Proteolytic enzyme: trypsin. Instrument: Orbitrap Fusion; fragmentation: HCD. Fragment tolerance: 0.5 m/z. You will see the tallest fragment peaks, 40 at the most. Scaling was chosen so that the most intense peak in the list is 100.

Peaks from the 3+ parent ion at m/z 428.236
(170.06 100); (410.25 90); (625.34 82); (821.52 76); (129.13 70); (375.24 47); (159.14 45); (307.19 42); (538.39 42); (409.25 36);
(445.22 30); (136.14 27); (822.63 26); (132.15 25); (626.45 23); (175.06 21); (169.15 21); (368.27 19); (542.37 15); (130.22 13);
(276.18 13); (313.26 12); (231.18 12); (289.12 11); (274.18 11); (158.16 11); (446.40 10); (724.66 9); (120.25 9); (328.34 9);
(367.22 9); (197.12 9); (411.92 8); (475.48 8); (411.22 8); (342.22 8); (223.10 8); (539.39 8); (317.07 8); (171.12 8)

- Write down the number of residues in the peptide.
  Length: 10 residues.

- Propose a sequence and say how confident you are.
  WFKPVSYTVR 0.99

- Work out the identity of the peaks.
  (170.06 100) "?"; (410.25 90) "?"; (625.34 82) "y5"; (821.52 76) "y7"; (129.13 70) "?"; (375.24 47) "y3"; (159.14 45) "immonium W"; (307.19 42) "?"; (538.39 42) "y4"; (409.25 36) "?";
(445.22 30) "b3-NH3"; (136.14 27) "immonium Y"; (822.63 26) "y7 isotope"; (132.15 25) "?"; (626.45 23) "y5 isotope"; (175.06 21) "y1"; (169.15 21) "?"; (368.27 19) "?"; (542.37 15) "b4-NH3"; (130.22 13) "?";
(276.18 13) "?"; (313.26 12) "y5++"; (231.18 12) "?"; (289.12 11) "?"; (274.18 11) "y2"; (158.16 11) "y1-NH3"; (446.40 10) "b3-NH3 isotope"; (724.66 9) "?"; (120.25 9) "?"; (328.34 9) "?";
(367.22 9) "?"; (197.12 9) "?"; (411.92 8) "?"; (475.48 8) "y8++"; (411.22 8) "?"; (342.22 8) "?"; (223.10 8) "?"; (539.39 8) "y4 isotope"; (317.07 8) "?"; (171.12 8) "?"

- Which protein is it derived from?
  Serine hydroxymethyltransferase (glyA, A9VYW6), residues 151 to 160.

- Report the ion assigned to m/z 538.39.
  Ion y4 is the peak at m/z 538.39: the last 4 residues (YTVR), charge 1+.